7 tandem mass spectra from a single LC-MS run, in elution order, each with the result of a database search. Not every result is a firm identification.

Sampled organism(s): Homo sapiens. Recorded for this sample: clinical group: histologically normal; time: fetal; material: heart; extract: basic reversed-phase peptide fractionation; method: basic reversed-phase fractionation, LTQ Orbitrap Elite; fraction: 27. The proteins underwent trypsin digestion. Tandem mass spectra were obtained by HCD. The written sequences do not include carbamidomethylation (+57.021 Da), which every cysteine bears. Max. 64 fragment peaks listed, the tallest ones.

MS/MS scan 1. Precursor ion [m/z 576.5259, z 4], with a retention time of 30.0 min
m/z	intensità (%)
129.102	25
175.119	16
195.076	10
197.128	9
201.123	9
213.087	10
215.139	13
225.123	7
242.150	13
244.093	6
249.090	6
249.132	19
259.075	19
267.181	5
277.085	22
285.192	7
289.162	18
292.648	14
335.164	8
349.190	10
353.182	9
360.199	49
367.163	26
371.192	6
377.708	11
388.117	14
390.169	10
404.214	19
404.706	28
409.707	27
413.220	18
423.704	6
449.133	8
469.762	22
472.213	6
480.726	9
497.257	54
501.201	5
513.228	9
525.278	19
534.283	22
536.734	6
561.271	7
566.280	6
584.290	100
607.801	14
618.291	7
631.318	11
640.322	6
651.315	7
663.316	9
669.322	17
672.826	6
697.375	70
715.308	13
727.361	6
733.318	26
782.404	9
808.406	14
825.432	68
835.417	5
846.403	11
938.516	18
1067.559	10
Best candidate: KKMETDLNEM[Oxidation]EIQLDHANK
Probability: 0.70
Other candidates: KKM[Oxidation]ETDLNEMEIQLDHANK 0.20
Marked peaks under the best match:
| m/z | ion |
|---|---|
| 129.102 | b(2)^2 |
| 292.648 | y(5)^2 |
| 349.190 | y(6)^2 |
| 404.214 | y(7)-H2O^2 |
| 404.706 | y(7)-NH3^2 |
| 413.220 | y(7)^2 |
| 469.762 | y(8)^2 |
| 472.213 | int. DLNE |
| 525.278 | y(9)-H2O^2 |
| 534.283 | y(9)^2 |
| 566.280 | y(5)-H2O |
| 584.290 | y(5) |
| 607.801 | y(10)^2 |
| 663.316 | y(11)-H2O^2 |
| 697.375 | y(6) |
| 808.406 | y(7)-NH3 |
| 825.432 | y(7) |
| 938.516 | y(8) |
| 1067.559 | y(9) |

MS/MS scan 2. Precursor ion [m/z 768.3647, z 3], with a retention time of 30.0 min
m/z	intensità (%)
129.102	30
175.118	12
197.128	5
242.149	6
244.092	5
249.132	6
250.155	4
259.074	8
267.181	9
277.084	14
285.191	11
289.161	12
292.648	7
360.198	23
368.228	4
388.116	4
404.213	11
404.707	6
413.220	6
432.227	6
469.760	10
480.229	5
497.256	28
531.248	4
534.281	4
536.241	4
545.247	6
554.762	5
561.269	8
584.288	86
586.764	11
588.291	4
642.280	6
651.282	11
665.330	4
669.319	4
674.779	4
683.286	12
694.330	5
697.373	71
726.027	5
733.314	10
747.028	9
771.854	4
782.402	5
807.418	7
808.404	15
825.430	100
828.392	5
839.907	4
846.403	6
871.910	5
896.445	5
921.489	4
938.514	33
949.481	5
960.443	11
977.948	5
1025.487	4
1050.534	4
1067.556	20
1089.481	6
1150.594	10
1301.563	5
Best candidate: KKM[Oxidation]ETDLNEMEIQLDHANK
Probability: 0.50
Other candidates: KKMETDLNEM[Oxidation]EIQLDHANK 0.40
Marked peaks under the best match:
| m/z | ion |
|---|---|
| 129.102 | b(2)^2 |
| 292.648 | y(5)^2 |
| 404.213 | y(7)-H2O^2 |
| 404.707 | y(7)-NH3^2 |
| 413.220 | y(7)^2 |
| 469.760 | y(8)^2 |
| 480.229 | b(8)-NH3^2 |
| 534.281 | y(9)^2 |
| 584.288 | y(5) |
| 697.373 | y(6) |
| 807.418 | y(7)-H2O |
| 808.404 | y(7)-NH3 |
| 825.430 | y(7) |
| 921.489 | y(8)-NH3 |
| 938.514 | y(8) |
| 977.948 | b(16)-NH3^2 |
| 1050.534 | y(9)-NH3 |
| 1067.556 | y(9) |

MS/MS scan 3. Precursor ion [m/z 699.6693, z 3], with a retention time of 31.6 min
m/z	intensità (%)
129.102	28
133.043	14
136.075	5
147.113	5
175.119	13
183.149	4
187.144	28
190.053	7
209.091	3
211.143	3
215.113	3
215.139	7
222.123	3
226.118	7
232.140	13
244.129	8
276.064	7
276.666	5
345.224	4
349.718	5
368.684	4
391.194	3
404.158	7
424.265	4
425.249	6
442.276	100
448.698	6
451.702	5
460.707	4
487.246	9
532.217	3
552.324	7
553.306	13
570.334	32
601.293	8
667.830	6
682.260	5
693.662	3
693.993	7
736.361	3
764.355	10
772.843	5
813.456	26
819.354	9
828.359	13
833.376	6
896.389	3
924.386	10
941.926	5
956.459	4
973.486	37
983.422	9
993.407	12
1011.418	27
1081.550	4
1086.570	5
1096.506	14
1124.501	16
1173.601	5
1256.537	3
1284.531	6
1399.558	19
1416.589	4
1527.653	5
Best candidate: TIDRDYCSLCDKQPIGR
Probability: 0.99
Marked peaks:
| m/z | ion |
|---|---|
| 133.043 | C(cam) immonium |
| 136.075 | Y immonium |
| 175.119 | y(1) |
| 183.149 | int. PI-CO |
| 187.144 | a(2) |
| 211.143 | int. PI |
| 215.113 | y(2)-NH3 |
| 215.139 | b(2) |
| 226.118 | int. QP |
| 232.140 | y(2) |
| 244.129 | int. DK |
| 276.064 | int. CD |
| 345.224 | y(3) |
| 349.718 | y(6)^2 |
| 404.158 | int. CDK |
| 424.265 | y(4)-H2O |
| 425.249 | y(4)-NH3 |
| 442.276 | y(4) |
| 487.246 | y(8)^2 |
| 532.217 | int. CDKQ |
| 553.306 | y(5)-NH3 |
| 570.334 | y(5) |
| 601.293 | b(5) |
| 693.662 | prec-H2O^3 |
| 693.993 | prec-NH3^3 |
| 736.361 | a(6) |
| 764.355 | b(6) |
| 813.456 | y(7) |
| 819.354 | b(13)-H2O^2 |
| 828.359 | b(13)^2 |
| 896.389 | a(7) |
| 924.386 | b(7) |
| 941.926 | y(15)^2 |
| 956.459 | y(8)-NH3 |
| 973.486 | y(8) |
| 983.422 | a(8) |
| 993.407 | b(8)-H2O |
| 1011.418 | b(8) |
| 1086.570 | y(9) |
| 1096.506 | a(9) |
| 1124.501 | b(9) |
| 1173.601 | y(10) |
| 1256.537 | a(10) |
| 1284.531 | b(10) |
| 1399.558 | b(11) |
| 1527.653 | b(12) |

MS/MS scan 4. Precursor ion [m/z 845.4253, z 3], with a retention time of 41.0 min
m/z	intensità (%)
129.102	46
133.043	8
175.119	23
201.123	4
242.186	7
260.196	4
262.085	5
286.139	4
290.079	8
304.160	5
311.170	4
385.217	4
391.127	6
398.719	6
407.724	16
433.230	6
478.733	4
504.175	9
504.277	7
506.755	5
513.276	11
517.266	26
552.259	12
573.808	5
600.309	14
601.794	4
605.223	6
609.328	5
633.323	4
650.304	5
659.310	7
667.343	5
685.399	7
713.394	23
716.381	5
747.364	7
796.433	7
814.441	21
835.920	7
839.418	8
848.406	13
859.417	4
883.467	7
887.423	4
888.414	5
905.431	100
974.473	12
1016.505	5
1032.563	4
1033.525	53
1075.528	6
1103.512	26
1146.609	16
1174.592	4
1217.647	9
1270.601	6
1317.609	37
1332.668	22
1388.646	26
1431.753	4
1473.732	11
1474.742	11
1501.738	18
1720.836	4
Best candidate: RQ[Deamidated]VQSLTCEVDALKGTNESLER
Probability: 0.95
Marked peaks:
| m/z | ion |
|---|---|
| 133.043 | C(cam) immonium |
| 175.119 | y(1) |
| 201.123 | int. SL |
| 242.186 | int. LK |
| 262.085 | int. TC |
| 286.139 | int. VDA |
| 290.079 | int. CE |
| 304.160 | y(2) |
| 385.217 | b(3) |
| 391.127 | int. TCE |
| 398.719 | b(7)-H2O^2 |
| 407.724 | b(7)^2 |
| 478.733 | b(8)-H2O^2 |
| 504.175 | int. CEVD |
| 504.277 | y(4) |
| 513.276 | b(4) |
| 517.266 | y(9)^2 |
| 552.259 | b(9)^2 |
| 573.808 | y(10)^2 |
| 600.309 | b(5) |
| 601.794 | b(10)^2 |
| 609.328 | y(11)^2 |
| 633.323 | y(5) |
| 650.304 | b(11)-H2O^2 |
| 659.310 | b(11)^2 |
| 685.399 | a(6) |
| 713.394 | b(6) |
| 716.381 | y(13)^2 |
| 747.364 | y(6) |
| 796.433 | b(7)-H2O |
| 814.441 | b(7) |
| 839.418 | prec-H2O^3 |
| 848.406 | y(7) |
| 887.423 | y(8)-H2O |
| 905.431 | y(8) |
| 974.473 | b(8) |
| 1016.505 | y(9)-NH3 |
| 1033.525 | y(9) |
| 1075.528 | y(19)^2 |
| 1103.512 | b(9) |
| 1146.609 | y(10) |
| 1217.647 | y(11) |
| 1317.609 | b(11) |
| 1332.668 | y(12) |
| 1388.646 | b(12) |
| 1431.753 | y(13) |
| 1473.732 | a(13) |
| 1474.742 | a(13) isotope |
| 1501.738 | b(13) |

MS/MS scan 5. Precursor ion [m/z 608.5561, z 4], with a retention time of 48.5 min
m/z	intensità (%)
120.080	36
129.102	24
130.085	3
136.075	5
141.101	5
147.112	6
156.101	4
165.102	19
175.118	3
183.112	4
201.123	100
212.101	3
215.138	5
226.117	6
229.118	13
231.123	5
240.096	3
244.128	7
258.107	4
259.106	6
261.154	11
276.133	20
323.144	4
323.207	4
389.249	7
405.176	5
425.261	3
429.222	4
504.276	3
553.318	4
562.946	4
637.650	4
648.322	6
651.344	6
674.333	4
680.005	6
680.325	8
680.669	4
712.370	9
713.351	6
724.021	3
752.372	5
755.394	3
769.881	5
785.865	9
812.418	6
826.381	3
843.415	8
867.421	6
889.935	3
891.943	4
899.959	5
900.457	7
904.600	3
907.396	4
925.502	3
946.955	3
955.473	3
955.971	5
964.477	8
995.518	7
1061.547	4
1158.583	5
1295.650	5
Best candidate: DIFQEIFDKHYKTDFDKNK
Probability: 0.99
Marked peaks:
| m/z | ion |
|---|---|
| 120.080 | F immonium |
| 129.102 | y(1)-H2O |
| 130.085 | y(1)-NH3 |
| 136.075 | Y immonium |
| 147.112 | y(1) |
| 201.123 | a(2) |
| 229.118 | b(2) |
| 240.096 | int. QE-H2O |
| 244.128 | y(2)-NH3 |
| 258.107 | int. QE |
| 261.154 | y(2) |
| 276.133 | int. FQ |
| 389.249 | y(3) |
| 405.176 | int. FQE |
| 429.222 | int. KHY |
| 504.276 | y(4) |
| 648.322 | y(10)^2 |
| 651.344 | y(5) |
| 712.370 | y(11)^2 |
| 769.881 | y(12)^2 |
| 843.415 | y(13)^2 |
| 867.421 | y(7) |
| 899.959 | y(14)^2 |
| 900.457 | y(14)^2 isotope |
| 995.518 | y(8) |
| 1158.583 | y(9) |
| 1295.650 | y(10) |

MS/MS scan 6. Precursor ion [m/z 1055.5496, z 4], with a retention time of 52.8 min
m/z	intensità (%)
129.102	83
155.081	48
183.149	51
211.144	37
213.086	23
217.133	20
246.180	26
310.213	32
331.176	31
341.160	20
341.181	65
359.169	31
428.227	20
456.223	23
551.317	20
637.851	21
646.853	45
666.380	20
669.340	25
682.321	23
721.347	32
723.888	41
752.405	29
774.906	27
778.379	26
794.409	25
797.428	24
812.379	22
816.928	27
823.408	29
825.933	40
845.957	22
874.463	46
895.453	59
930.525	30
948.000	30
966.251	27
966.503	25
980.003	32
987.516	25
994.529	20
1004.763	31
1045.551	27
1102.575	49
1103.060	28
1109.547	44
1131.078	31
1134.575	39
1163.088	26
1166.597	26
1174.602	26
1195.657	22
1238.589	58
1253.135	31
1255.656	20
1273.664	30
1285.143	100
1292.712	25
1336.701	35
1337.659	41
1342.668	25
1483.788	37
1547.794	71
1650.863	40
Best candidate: FGPGPPCVSKPLVAKDPFGPPDAPDKPIVEDVTSNSM[Oxidation]LVK
Probability: 0.90
Marked peaks:
| m/z | ion |
|---|---|
| 129.102 | y(1)-H2O |
| 155.081 | int. GP |
| 183.149 | int. PL-CO |
| 211.144 | int. PL |
| 213.086 | int. DP |
| 246.180 | y(2) |
| 310.213 | int. PLV |
| 331.176 | a(4) |
| 341.160 | b(4)-H2O |
| 341.181 | int. KDP |
| 359.169 | b(4) |
| 428.227 | a(5) |
| 456.223 | b(5) |
| 551.317 | int. PDKPI |
| 669.340 | y(12)^2 |
| 794.409 | y(7) |
| 812.379 | b(8) |
| 816.928 | b(16)-H2O^2 |
| 825.933 | b(16)^2 |
| 874.463 | b(17)^2 |
| 895.453 | y(8) |
| 930.525 | y(9)-CH4SO |
| 948.000 | b(18)^2 |
| 980.003 | y(18)^2 |
| 994.529 | y(9) |
| 1045.551 | y(10)-CH4SO |
| 1102.575 | y(21)-CH4SO^2 |
| 1109.547 | y(10) |
| 1131.078 | b(22)^2 |
| 1134.575 | y(21)^2 |
| 1163.088 | y(22)^2 |
| 1166.597 | b(23)^2 |
| 1238.589 | y(11) |
| 1273.664 | y(12)-CH4SO |
| 1285.143 | y(24)^2 |
| 1336.701 | b(13) |
| 1337.659 | y(12) |
| 1342.668 | y(25)^2 |
| 1483.788 | y(14)-CH4SO |
| 1547.794 | y(14) |
| 1650.863 | b(16) |

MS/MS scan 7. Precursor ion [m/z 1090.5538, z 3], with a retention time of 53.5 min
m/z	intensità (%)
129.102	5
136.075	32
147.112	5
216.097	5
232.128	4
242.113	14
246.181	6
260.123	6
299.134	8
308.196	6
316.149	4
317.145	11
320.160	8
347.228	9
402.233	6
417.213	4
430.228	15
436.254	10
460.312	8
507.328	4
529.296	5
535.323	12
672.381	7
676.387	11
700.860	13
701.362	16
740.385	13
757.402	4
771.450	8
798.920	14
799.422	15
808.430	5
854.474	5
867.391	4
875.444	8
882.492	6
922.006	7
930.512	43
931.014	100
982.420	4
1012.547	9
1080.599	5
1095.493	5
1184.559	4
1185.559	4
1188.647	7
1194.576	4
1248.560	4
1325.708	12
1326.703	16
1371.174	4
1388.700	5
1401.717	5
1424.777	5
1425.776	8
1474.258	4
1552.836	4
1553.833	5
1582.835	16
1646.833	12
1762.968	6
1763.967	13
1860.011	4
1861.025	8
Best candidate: [Carbamyl]-ATMEHHANRGVYPPIQVHVTLGNEDLTVK
Probability: 0.90
Marked peaks:
| m/z | ion |
|---|---|
| 129.102 | y(1)-H2O |
| 136.075 | Y immonium |
| 147.112 | y(1) |
| 216.097 | b(2) |
| 246.181 | y(2) |
| 308.196 | int. PPI |
| 320.160 | int. GVY |
| 347.228 | y(3) |
| 417.213 | int. GVYP |
| 436.254 | int. PPIQ |
| 460.312 | y(4) |
| 535.323 | int. PPIQV |
| 672.381 | int. PPIQVH |
| 875.444 | y(8) |
| 922.006 | y(17)-NH3^2 |
| 930.512 | y(17)^2 |
| 1188.647 | y(11) |
| 1325.708 | y(12) |
| 1326.703 | y(12) isotope |
| 1424.777 | y(13) |
| 1425.776 | y(13) isotope |
| 1552.836 | y(14) |
| 1553.833 | y(14) isotope |
| 1762.968 | y(16) |
| 1860.011 | y(17) |
| 1861.025 | y(17) isotope |